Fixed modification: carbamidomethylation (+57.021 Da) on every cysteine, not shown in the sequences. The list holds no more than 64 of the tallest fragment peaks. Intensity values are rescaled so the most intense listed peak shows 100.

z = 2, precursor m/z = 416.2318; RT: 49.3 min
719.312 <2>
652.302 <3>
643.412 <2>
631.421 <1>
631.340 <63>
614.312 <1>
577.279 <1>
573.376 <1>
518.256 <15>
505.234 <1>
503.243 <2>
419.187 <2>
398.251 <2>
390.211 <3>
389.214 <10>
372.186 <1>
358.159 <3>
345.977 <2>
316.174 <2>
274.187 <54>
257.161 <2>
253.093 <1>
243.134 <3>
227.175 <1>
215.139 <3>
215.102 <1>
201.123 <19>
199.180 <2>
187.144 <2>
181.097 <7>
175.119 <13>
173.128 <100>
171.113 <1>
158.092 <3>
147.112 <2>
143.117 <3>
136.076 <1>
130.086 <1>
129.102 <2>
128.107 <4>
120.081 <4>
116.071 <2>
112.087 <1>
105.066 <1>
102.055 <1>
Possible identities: {"SILEDVR": "98%"}
Intensity explained: 85%
Backbone bonds with an ion: 5 of 6
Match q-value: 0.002
Measured neutral mass: 830.449 Da
Residues whose order the peaks leave open: S1-I2
Fragment matches: imm. E 102.06; imm. R-NH3 112.09; y1-NH3 158.09; a2 173.13; y1 175.12; int IL-CO 199.18; b2 201.12; int DV 215.10; int LE-CO 215.14; int IL 227.18; int LE 243.13; y2-NH3 257.16; y2 274.19; y5(2+) 316.17; int LED 358.16; y3-NH3 372.19; y3 389.21; y4 518.26; y5-NH3 614.31; y5 631.34

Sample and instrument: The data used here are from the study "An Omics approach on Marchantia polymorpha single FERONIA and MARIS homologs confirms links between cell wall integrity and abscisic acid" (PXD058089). This one is from Marchantia polymorpha. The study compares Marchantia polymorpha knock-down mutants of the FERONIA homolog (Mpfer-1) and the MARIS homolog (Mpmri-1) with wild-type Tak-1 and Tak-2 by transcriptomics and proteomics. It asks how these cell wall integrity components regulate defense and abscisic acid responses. Sample details: run type: fraction series; material: thallus with rhizoids; pooled conditions: Tak-1, Tak-2, Mpfer-1, Mpmri-1; extract: strong cation exchange fractionation; fraction: SCX fraction 7. Protease used: trypsin. Instrument used: Q Exactive Plus. Fragmentation used: HCD.